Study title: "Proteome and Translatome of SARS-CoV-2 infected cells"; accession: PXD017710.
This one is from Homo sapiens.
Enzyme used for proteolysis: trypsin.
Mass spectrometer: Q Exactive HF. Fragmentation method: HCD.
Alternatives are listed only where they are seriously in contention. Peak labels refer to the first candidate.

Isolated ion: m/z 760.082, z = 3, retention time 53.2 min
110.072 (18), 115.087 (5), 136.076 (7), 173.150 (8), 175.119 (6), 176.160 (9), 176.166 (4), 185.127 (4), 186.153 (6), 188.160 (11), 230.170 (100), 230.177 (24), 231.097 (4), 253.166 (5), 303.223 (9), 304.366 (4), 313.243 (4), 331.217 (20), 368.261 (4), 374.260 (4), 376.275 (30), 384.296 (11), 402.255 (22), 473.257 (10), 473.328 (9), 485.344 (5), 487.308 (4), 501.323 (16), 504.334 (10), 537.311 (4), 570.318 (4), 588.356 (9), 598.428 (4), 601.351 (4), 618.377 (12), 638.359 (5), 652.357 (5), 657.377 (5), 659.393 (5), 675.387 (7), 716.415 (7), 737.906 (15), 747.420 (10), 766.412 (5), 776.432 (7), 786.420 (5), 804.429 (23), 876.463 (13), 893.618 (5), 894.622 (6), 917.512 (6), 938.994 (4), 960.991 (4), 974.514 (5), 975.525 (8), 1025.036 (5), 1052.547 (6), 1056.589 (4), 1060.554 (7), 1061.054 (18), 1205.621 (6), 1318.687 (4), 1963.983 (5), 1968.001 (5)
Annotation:
y1 +K[+229.1629]	376.275
y2 +Q	504.334
y3 +N	618.377
y4 +E	747.420
y5 +E	876.463
y6 +V	975.525
y8 +TE	1205.621
y10²⁺ +LR	737.906
y14²⁺	938.994
y15²⁺ +A	974.514
b1 +[+229.1629]-T	331.217
b2 +A	402.255
b3 +V	501.323
b4 +S	588.356
b5 +S	675.387
b6 +E	804.429
b7 +L	917.512
b8²⁺ +R	537.311
b10²⁺ +TE	652.357
b12²⁺ +VE	766.412
y2-NH3	487.308
y3-NH3	601.351
b5-H2O	657.377
b6-H2O	786.420
b8-NH3	1056.589
a1	303.223
a2	374.260
a3	473.328
a6	776.432
int. TE	231.097
whole tag	230.170
Peptide: [+229.1629]-TAVSSELRTEVEENQK[+229.1629]
Match confidence: confident
Other contenders: none found
Modified residues: a TMT 6/10/11-plex tag on the N-terminus and a TMT 6/10/11-plex tag on K16; Calculated mass: 2277.2218 Da; Backbone bonds with an ion: 14 of 15; From protein: UDP-glucose:glycoprotein glucosyltransferase 1 (UGGT1, Q9NYU2); Residues: 363-378; Order not fixed by the main ion series: T9-E10